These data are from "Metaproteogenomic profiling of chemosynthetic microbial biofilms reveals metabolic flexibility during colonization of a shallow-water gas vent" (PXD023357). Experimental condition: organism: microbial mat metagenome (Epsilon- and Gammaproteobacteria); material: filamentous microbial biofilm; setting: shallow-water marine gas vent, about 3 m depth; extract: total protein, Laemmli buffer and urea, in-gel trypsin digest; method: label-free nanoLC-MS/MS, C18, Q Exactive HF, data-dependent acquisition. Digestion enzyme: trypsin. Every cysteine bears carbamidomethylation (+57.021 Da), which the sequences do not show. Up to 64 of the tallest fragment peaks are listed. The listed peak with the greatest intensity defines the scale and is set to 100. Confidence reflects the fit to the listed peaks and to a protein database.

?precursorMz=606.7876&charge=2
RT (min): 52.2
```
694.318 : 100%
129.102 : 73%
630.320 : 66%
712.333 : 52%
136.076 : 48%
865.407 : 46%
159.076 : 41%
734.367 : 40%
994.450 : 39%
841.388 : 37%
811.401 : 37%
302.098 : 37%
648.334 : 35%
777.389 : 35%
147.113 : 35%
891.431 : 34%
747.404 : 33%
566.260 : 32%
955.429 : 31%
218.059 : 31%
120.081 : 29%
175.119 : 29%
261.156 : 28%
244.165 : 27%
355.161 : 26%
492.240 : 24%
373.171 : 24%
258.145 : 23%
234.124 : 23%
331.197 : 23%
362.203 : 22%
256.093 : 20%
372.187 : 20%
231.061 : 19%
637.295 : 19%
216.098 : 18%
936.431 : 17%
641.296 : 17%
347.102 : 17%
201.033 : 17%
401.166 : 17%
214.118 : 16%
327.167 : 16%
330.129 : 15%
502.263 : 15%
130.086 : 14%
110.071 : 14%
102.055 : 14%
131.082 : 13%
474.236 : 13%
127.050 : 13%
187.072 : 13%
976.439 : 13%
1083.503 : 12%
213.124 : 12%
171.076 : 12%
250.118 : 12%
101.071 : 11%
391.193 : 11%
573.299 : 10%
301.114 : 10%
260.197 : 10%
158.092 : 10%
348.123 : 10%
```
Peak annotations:
immonium F: 120.081
y1-H2O: 129.102
y1-NH3: 130.086
a2: 131.082
y1: 147.113
b2: 159.076
int TGG: 216.098
b3: 258.145
y3: 261.156
b4-NH3: 355.161
y4: 362.203
b4: 372.187
y6-CH4SO: 502.263
y6: 566.260
y7-CH4SO: 573.299
y8-CH4SO: 630.320
y7: 637.295
y8: 694.318
y9-CH4SO: 777.389
y9: 841.388
y10-CH4SO: 891.431
y10: 955.429
Leading candidate: TGVNFGAGM(ox)TGGK (0.99)
Mass error: +0.1 ppm; Explained intensity: 44%; Cleavages seen: 9 of 12; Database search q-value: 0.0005; Residues whose order the peaks leave open: T1-G2, G8-M9